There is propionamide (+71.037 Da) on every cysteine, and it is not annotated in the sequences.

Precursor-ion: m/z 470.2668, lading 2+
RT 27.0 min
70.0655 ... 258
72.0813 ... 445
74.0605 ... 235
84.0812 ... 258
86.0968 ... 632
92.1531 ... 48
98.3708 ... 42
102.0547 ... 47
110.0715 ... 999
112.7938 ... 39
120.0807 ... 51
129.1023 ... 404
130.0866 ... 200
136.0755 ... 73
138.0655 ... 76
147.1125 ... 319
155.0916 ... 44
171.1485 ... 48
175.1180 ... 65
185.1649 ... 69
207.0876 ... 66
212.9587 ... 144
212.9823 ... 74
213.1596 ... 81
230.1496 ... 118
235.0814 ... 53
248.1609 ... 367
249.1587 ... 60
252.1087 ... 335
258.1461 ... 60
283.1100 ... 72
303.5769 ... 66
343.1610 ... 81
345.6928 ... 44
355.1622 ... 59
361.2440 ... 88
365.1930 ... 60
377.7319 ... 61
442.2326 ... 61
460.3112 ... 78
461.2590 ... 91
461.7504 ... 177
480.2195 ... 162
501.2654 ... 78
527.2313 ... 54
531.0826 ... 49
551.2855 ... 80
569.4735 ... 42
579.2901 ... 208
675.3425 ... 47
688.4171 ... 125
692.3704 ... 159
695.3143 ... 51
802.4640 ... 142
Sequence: HNLDVLTK
Probability correct: 99%
Chemical formula: C41H70N12O13; Calculated mass: 938.5185 Da; Error: +0.5 ppm; Matched intensity: 76%; Backbone bonds with an ion: 7 of 7; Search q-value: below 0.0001
Peaks accounted for:
70.0655 ... 258 n/a
72.0813 ... 445 Imm-V
74.0605 ... 235 Imm-T
84.0812 ... 258 Imm-K-NH3
86.0968 ... 632 Imm-L/I
92.1531 ... 48 n/a
98.3708 ... 42 n/a
102.0547 ... 47 n/a
110.0715 ... 999 Imm-H
112.7938 ... 39 n/a
120.0807 ... 51 n/a
129.1023 ... 404 y1-H2O
130.0866 ... 200 y1-NH3
136.0755 ... 73 n/a
138.0655 ... 76 n/a
147.1125 ... 319 y1
155.0916 ... 44 n/a
171.1485 ... 48 n/a
175.1180 ... 65 n/a
185.1649 ... 69 internal VL-CO
207.0876 ... 66 n/a
212.9587 ... 144 n/a
212.9823 ... 74 n/a
213.1596 ... 81 internal VL
230.1496 ... 118 y2-H2O
235.0814 ... 53 b2-NH3
248.1609 ... 367 y2
249.1587 ... 60 n/a
252.1087 ... 335 b2
258.1461 ... 60 n/a
283.1100 ... 72 n/a
303.5769 ... 66 n/a
343.1610 ... 81 internal NLD
345.6928 ... 44 n/a
355.1622 ... 59 n/a
361.2440 ... 88 y3
365.1930 ... 60 b3
377.7319 ... 61 n/a
442.2326 ... 61 n/a
460.3112 ... 78 y4
461.2590 ... 91 parent-H2O++
461.7504 ... 177 parent-NH3++
480.2195 ... 162 b4
501.2654 ... 78 n/a
527.2313 ... 54 n/a
531.0826 ... 49 n/a
551.2855 ... 80 n/a
569.4735 ... 42 n/a
579.2901 ... 208 b5
675.3425 ... 47 b6-NH3
688.4171 ... 125 y6
692.3704 ... 159 b6
695.3143 ... 51 n/a
802.4640 ... 142 y7

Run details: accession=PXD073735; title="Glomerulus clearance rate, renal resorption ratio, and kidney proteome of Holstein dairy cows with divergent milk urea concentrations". The sample was obtained from Bos taurus. Sample details: strain: German Holstein; material: kidney cortex and medulla; medium: total mixed ration, 15% crude protein. Digestion enzyme: trypsin. What were the spectra measured on? Q Exactive HF.